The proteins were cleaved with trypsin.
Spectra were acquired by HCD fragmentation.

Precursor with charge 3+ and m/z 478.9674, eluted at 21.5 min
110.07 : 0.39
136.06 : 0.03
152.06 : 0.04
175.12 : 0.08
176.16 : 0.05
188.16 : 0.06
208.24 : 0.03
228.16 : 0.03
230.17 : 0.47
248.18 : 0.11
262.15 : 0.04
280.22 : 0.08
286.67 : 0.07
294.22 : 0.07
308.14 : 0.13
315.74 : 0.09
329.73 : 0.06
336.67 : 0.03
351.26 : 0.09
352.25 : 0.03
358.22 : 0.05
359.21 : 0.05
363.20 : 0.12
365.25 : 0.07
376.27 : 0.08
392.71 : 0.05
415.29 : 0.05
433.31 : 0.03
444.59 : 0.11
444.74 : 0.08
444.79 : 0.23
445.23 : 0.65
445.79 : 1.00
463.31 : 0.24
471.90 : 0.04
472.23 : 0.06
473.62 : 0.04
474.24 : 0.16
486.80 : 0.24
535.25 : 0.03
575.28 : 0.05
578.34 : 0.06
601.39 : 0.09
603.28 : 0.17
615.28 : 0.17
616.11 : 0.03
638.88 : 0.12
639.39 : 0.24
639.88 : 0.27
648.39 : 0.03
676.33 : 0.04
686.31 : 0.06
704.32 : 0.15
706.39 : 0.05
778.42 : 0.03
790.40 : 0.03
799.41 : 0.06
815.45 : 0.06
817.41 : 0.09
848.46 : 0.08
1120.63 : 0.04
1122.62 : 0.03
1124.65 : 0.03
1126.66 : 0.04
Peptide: (tmt)-K(tmt)AAQDSK(tmt)
Estimated probability: 90%
Modified residues: a TMT 6/10/11-plex tag on the N-terminus, a TMT 6/10/11-plex tag on K1 and a TMT 6/10/11-plex tag on K7
Elemental formula: C54[13C]12H114N13[15N]3O18
Calculated mass: 1433.8811 Da
Bond coverage: 6 of 6
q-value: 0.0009
Observed mass: 1433.880 Da
Peaks accounted for: 230.17 -> intact tag, 294.22 -> b1++, 329.73 -> b2++, 365.25 -> b3++, 376.27 -> y1, 463.31 -> y2, 486.80 -> b5++, 578.34 -> y3, 706.39 -> y4, 848.46 -> y6